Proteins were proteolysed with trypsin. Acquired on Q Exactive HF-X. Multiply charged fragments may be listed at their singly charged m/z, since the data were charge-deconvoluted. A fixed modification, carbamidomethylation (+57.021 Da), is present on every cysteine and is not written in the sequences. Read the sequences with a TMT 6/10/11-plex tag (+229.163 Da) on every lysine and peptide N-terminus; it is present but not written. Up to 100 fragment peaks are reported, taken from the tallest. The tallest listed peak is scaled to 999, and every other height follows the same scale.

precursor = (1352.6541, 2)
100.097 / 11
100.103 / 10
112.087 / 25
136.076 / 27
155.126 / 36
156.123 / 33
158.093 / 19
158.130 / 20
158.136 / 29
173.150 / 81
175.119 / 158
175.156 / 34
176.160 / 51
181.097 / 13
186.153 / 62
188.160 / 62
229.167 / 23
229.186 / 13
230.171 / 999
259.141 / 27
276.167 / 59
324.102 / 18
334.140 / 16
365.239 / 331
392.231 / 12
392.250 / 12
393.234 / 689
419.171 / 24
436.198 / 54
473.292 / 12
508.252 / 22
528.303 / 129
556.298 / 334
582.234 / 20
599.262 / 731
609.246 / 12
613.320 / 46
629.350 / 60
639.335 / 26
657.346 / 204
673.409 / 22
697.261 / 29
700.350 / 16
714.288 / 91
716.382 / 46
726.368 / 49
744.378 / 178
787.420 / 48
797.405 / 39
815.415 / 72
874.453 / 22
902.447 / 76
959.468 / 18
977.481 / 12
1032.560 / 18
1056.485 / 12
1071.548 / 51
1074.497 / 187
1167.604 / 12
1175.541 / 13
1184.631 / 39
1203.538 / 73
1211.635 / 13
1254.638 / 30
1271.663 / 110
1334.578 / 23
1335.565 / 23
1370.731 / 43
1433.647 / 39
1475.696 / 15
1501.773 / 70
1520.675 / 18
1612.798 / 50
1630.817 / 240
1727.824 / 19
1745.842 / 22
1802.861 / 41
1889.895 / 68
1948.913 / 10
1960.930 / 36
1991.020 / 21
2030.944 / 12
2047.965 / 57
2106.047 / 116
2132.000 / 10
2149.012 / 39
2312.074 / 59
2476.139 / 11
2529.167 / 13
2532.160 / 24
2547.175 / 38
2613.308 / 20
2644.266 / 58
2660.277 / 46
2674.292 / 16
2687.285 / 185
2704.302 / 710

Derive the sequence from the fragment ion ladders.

Neutral precursor mass: 2703.294 Da, from m/z 1352.6541 at charge 2+.

The y series goes from the C-terminus, and its starting value is water plus a proton (19.018):
y1 175.119: +156.101 = R
y2 276.167: +101.048 = T
y3 436.198: +160.031 = C(+57.02)
y4 599.262: +163.064 = Y
y5 714.288: +115.026 = D
y6 1071.548: +357.260 = K(+229.16)
y7 1184.631: +113.083 = L/I
y8 1271.663: +87.032 = S
y9 1370.731: +99.068 = V
y10 1501.773: +131.042 = M
y11 1630.817: +129.044 = E
y12 1745.842: +115.025 = D
y13 1802.861: +57.019 = G
y14 1889.895: +87.034 = S
y15 1960.930: +71.035 = A
y16 2047.965: +87.035 = S
y17 2149.012: +101.047 = T
y18 2312.074: +163.062 = Y
From the last y ion to the intact peptide (MH+): 392.23 = Y with the terminal +229.16

The b-ion series, read from the N-terminus, with a start of 1.007 (one proton):
b1 393.234: +392.227 = Y with the terminal +229.16
b2 556.298: +163.064 = Y
b3 657.346: +101.048 = T
b4 744.378: +87.032 = S
b5 815.415: +71.037 = A
b6 902.447: +87.032 = S
b7 959.468: +57.021 = G
b8 1074.497: +115.029 = D
b9 1203.538: +129.041 = E
b10 1334.578: +131.040 = M
b11 1433.647: +99.069 = V
b12 1520.675: +87.028 = S
b14 1991.020: +470.345 = maybe K(+229.16) + L/I; order not shown
b15 2106.047: +115.027 = D

Assigned peptide YYTSASGDEMVSLKDYCTR, theoretical mass 2703.293 Da. Telling L from I takes more than these masses.

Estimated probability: 0.99
Fragment ions:
112.087 immonium R-NH3
136.076 immonium Y
158.093 y(1)-NH3
175.119 y(1)
230.171 cleaved tag
259.141 y(2)-NH3
276.167 y(2)
324.102 int YC
365.239 a(1)
393.234 b(1)
419.171 y(3)-NH3
436.198 y(3)
473.292 int KD
528.303 a(2)
556.298 b(2)
582.234 y(4)-NH3
599.262 y(4)
629.350 a(3)
639.335 b(3)-H2O
657.346 b(3)
673.409 int SLKD
697.261 y(5)-NH3
714.288 y(5)
716.382 a(4)
726.368 b(4)-H2O
744.378 b(4)
787.420 a(5)
797.405 b(5)-H2O
815.415 b(5)
874.453 a(6)
902.447 b(6)
959.468 b(7)
1056.485 b(8)-H2O
1071.548 y(6)
1074.497 b(8)
1167.604 y(7)-NH3
1175.541 a(9)
1184.631 y(7)
1203.538 b(9)
1254.638 y(8)-NH3
1271.663 y(8)
1334.578 b(10)
1370.731 y(9)
1433.647 b(11)
1501.773 y(10)
1520.675 b(12)
1612.798 y(11)-H2O
1630.817 y(11)
1727.824 y(12)-H2O
1745.842 y(12)
1802.861 y(13)
1889.895 y(14)
1960.930 y(15)
1991.020 b(14)
2030.944 y(16)-NH3
2047.965 y(16)
2106.047 b(15)
2132.000 y(17)-NH3
2149.012 y(17)
2312.074 y(18)
2704.302 p